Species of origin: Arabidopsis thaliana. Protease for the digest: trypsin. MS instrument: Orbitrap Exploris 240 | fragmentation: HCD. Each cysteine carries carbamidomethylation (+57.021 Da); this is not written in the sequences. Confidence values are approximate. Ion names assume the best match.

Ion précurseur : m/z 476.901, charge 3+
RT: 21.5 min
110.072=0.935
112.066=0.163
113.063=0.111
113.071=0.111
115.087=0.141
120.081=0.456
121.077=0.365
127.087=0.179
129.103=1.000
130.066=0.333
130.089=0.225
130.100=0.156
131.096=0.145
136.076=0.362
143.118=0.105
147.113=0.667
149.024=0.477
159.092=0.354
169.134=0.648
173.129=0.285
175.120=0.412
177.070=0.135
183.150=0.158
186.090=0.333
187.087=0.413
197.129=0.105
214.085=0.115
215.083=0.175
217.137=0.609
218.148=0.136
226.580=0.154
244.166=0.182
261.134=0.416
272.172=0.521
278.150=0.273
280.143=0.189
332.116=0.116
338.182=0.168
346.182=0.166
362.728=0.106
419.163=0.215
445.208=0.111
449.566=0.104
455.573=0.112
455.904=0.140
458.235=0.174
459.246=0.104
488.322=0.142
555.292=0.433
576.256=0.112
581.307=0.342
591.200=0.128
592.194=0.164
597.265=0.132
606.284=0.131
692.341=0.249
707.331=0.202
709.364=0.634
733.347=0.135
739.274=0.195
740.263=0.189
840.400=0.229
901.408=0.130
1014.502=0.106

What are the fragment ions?
ion	m/z
y1	175.12
y2	338.18
y4	606.28
y5	707.33
y7	901.41
y8	1014.50
y9-H2O 2+	555.29
a2	177.07
p-CH4SO 3+	455.57
imm H	110.07
imm Y	136.08
p-CH4SO 3+ M+1	455.90

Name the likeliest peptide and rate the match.
M[Oxidation]GPILGHTMHYR
Match confidence: 99%

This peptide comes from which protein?
Large ribosomal subunit protein uL23cz/uL23cy (rpl23-A, P61845), residues 62 to 73.

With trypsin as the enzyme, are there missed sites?
None present.